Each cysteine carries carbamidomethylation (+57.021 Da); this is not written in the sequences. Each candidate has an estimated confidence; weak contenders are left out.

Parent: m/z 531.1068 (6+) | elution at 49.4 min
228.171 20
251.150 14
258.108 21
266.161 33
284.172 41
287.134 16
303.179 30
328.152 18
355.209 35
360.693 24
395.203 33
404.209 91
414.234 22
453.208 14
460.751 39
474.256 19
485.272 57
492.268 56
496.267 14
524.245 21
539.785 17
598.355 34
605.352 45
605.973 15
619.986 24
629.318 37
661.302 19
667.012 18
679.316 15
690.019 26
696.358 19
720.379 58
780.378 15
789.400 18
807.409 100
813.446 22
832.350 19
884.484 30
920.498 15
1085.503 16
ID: none found
Measured neutral mass: 3180.597 Da

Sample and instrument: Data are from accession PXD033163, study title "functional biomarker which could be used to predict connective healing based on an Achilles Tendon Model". In terms of species, the sample is from Homo sapiens. Recorded for this sample: material: Achilles tendon biopsy; clinical group: acute Achilles tendon rupture; method: C18 nanoLC, Q Exactive HF, data-dependent HCD. Proteolytic enzyme: trypsin. Fragment ions were generated by HCD.